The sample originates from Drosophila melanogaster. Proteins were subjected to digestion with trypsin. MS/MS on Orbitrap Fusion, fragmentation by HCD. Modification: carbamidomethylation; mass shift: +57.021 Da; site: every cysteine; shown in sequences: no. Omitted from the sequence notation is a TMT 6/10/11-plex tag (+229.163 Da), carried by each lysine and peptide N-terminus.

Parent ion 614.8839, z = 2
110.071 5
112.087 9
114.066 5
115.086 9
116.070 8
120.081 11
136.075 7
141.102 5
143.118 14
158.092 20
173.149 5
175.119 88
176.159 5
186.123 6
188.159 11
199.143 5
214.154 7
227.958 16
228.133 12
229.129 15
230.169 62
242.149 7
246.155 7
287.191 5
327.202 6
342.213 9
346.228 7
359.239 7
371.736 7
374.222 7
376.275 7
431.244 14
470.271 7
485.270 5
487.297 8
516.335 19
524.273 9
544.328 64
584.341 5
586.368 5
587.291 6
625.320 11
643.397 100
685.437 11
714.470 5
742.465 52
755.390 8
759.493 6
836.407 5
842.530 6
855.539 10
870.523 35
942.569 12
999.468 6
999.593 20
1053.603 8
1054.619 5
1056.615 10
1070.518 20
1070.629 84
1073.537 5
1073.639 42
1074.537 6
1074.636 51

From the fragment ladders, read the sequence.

Precursor record: m/z 614.8839 | charge 2+ | neutral mass 1227.753 Da.

In the y series, reading runs from the C-terminus and begins at water plus a proton (19.018):
y1 175.119: +156.101 = R
y2 246.155: +71.036 = A
y3 359.239: +113.084 = L/I
y4 487.297: +128.058 = Q
y5 586.368: +99.071 = V
y6 685.437: +99.069 = V
y8 855.539: +170.102 = a gap that may be A + V, or G + L/I (this step gives no order)
y9 942.569: +87.030 = S
Taking the last y ion from MH+ leaves 286.19 = G with the terminal +229.16

The b series is read from the N-terminus and starts from a proton (1.007):
b1 287.191: +286.184 = G with the terminal +229.16
b2 374.222: +87.031 = S
b3 431.244: +57.022 = G
b4 544.328: +113.084 = L/I
b5 643.397: +99.069 = V
b6 742.465: +99.068 = V
b7 870.523: +128.058 = Q
From the final b ion to the whole peptide (MH+ minus water): 340.23 = a gap, not read here

With a calculated mass of 1227.750 Da, GSGIVVQLAR is the matched peptide. Telling L from I takes more than these masses.

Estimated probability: 0.99
Ions assigned: 175.12 (y(1)); 246.16 (y(2)); 359.24 (y(3)); 487.30 (y(4)); 586.37 (y(5)); 685.44 (y(6)); 855.54 (y(8)); 942.57 (y(9)); 287.19 (b(1)); 374.22 (b(2)); 431.24 (b(3)); 544.33 (b(4)); 643.40 (b(5)); 742.47 (b(6)); 870.52 (b(7)); 158.09 (y(1)-NH3); 229.13 (y(2)-NH3); 342.21 (y(3)-NH3); 470.27 (y(4)-NH3); 346.23 (a(2)); 516.34 (a(4)); 714.47 (a(6)); 842.53 (a(7)); 199.14 (int(VV)); 214.15 (int(QL-CO)); 228.13 (int(VQ)); 242.15 (int(QL)); 327.20 (int(VVQ)); 112.09 (imm(R-NH3)); 230.17 (whole tag)